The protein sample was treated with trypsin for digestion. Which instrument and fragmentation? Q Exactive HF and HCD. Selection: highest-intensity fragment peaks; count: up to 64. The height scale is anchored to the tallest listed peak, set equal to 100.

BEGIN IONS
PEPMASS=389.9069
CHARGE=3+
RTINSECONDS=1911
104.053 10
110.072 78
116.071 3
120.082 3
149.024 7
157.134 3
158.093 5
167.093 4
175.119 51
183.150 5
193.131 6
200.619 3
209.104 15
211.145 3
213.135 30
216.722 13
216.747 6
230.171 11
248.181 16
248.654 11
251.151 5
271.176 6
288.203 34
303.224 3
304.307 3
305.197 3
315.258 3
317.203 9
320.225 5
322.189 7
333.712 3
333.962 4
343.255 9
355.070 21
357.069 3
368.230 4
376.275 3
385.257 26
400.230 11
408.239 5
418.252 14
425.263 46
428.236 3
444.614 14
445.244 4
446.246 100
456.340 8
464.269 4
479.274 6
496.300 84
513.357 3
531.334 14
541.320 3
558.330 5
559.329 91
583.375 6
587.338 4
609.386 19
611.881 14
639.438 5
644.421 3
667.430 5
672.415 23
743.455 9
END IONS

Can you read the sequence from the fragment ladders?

The neutral mass calculated from the precursor m/z 389.9069 and charge 3+ is 1166.699 Da.

y ladder as read from the C-terminus, with water plus a proton (19.018) as the base:
y1 175.119: +156.101 = R
y2 288.203: +113.084 = L/I
y3 425.263: +137.060 = H
y4 496.300: +71.037 = A
y5 609.386: +113.086 = L/I
Beyond the last y ion, up to the whole peptide (MH+): 558.32 = an unassigned stretch

The b series is read from the N-terminus and starts from a proton (1.007):
b1 317.203: +316.196 = S with the terminal +229.16
b2 446.246: +129.043 = E
b3 559.329: +113.083 = L/I
b4 672.415: +113.086 = L/I
b5 743.455: +71.040 = A
Delta (MH+ - H2O - last b): 406.24 = an unassigned stretch

The matched sequence, (tmt)-SELLAHLR, has a theoretical mass of 1166.697 Da. The mass differences alone cannot distinguish L from I.

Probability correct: 0.99
Peak identities: 110.072 is imm H, 158.093 is y1-NH3, 175.119 is y1, 209.104 is int. AH, 213.135 is y3++, 230.171 is cleaved tag, 248.654 is y4++, 251.151 is int. HL, 271.176 is y2-NH3, 288.203 is y2, 305.197 is y5++, 317.203 is b1, 322.189 is int. LAH, 408.239 is y3-NH3, 418.252 is a2, 425.263 is y3, 428.236 is b2-H2O, 446.246 is b2, 479.274 is y4-NH3, 496.300 is y4, 531.334 is a3, 541.320 is b3-H2O, 559.329 is b3, 609.386 is y5, 644.421 is a4, 672.415 is b4, 743.455 is b5